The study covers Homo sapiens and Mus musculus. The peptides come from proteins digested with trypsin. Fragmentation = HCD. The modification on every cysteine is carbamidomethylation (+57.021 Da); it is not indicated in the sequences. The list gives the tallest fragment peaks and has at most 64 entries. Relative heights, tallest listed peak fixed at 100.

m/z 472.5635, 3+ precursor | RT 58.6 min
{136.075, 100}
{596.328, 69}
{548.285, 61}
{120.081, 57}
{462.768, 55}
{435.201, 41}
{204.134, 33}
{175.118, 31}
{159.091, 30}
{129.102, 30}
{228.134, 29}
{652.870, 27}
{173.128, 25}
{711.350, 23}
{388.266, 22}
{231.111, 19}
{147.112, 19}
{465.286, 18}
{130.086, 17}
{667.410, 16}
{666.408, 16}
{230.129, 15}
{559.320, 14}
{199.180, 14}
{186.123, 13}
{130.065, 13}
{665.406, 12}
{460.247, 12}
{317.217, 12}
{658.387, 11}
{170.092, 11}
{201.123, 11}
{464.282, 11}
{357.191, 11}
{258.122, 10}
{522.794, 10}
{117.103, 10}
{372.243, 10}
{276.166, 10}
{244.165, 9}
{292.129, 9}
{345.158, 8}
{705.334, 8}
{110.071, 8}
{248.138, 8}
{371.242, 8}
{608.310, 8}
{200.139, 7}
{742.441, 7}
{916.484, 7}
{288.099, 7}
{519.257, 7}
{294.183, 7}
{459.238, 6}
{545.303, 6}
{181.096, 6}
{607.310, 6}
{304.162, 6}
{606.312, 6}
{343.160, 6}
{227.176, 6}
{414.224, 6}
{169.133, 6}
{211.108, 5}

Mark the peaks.
175.118 [y_1 +R], 304.162 [y_2 +E], 435.201 [y_3 +M], 548.285 [y_4 +L], 711.350 [y_5 +Y], 228.134 [b_2 +VQ], 519.257 [b_4 +YQ], 705.334 [b_5 +W], 211.108 [b_2-NH3], 200.139 [a_2], 136.075 [imm Y], 159.091 [imm W]

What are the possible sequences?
{"VQYQWYLMER": 0.99}

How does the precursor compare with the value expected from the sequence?
The calculated m/z equals 472.5641; accordingly, the error equals -1.2 ppm.

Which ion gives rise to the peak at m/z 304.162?
What appears at m/z 304.162 is y_2, namely the last 2 residues (ER), charge 1+.